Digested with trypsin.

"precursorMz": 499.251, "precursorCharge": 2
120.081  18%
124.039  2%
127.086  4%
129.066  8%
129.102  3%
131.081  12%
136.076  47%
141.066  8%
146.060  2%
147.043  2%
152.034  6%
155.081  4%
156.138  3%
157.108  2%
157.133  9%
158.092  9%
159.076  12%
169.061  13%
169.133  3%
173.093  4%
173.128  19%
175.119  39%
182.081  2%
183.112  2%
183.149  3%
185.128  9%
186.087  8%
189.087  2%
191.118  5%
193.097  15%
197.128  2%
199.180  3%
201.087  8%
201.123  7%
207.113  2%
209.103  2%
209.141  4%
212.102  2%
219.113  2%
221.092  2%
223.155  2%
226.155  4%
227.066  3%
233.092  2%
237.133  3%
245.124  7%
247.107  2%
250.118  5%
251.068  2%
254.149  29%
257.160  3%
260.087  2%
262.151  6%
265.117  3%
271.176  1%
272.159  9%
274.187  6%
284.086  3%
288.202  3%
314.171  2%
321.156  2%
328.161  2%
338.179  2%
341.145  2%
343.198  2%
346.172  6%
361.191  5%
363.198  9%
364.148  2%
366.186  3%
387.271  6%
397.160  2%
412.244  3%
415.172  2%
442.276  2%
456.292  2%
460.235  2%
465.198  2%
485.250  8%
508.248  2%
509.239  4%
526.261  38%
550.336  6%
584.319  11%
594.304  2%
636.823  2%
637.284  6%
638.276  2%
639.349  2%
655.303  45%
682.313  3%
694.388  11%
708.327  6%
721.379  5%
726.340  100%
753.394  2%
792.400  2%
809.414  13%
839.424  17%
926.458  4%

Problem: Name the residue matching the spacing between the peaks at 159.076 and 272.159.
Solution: Gap 113.083: leucine or isoleucine (L/I), residue mass 113.084.

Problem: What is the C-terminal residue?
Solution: Arginine, written R.

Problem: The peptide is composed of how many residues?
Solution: Residue count: 9.

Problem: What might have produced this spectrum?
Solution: ASIAEYTSR (confident)

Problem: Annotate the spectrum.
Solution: 175.12 y1 +R | 262.15 y2 +S | 363.20 y3 +T | 526.26 y4 +Y | 655.30 y5 +E | 726.34 y6 +A | 839.42 y7 +I | 926.46 y8 +S | 159.08 b2 +AS | 272.16 b3 +I | 343.20 b4 +A | 157.11 y1-H2O | 158.09 y1-NH3 | 245.12 y2-NH3 | 346.17 y3-NH3 | 508.25 y4-H2O | 509.24 y4-NH3 | 638.28 y5-NH3 | 708.33 y6-H2O | 141.07 b2-H2O | 254.15 b3-H2O | 131.08 a2 | 157.13 internal IA-CO | 173.09 internal AE-CO | 173.13 internal SI-CO | 183.11 internal SI-H2O | 185.13 internal IA | 189.09 internal TS | 201.09 internal AE | 201.12 internal SI | 247.11 internal YT-H2O | 265.12 internal YT | 314.17 internal IAE | 364.15 internal AEY | 465.20 internal AEYT | 136.08 Y immonium
Probable co-eluting peptide: GQDGSYLVR (2+), giving 186.09 b2 | 274.19 y2 | 387.27 y3 | 550.34 y4 | 694.39 y6 | 809.41 y7